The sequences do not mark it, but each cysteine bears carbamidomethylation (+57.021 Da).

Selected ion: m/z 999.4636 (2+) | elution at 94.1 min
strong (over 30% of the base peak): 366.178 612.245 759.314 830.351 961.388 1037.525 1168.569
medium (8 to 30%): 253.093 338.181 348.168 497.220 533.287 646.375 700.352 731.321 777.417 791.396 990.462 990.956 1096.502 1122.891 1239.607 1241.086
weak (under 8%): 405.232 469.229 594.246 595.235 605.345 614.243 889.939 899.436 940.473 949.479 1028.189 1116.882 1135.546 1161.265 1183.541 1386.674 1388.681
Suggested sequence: HDIMDFAMPYMIQVMR
Confidence: 99%
Elemental formula: C88H136N22O23S4 | Monoisotopic mass: 1996.9032 Da | Order taken from the database: H1-D2, V14-R16
Identified fragments: y8 (1037.525), b7 (830.351), b8 (961.388), b6 (759.314), b5 (612.245), b3 (366.178), y9 (1168.569), y4 (533.287), b2 (253.093), parent-NH3^2+ (990.956), b4 (497.220), y10 (1239.607), parent-H2O^2+ (990.462), a6 (731.321), y5 (646.375), y6 (777.417), b3-H2O (348.168), a3 (338.181), y7 (940.473), y3 (405.232), y11 (1386.674)

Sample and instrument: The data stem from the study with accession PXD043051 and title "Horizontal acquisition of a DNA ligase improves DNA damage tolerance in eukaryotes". Organism(s): Adineta vaga. Recorded for this sample: material: whole animal soluble protein extract. Enzymatic digestion was performed using trypsin. The data come from timsTOF Pro.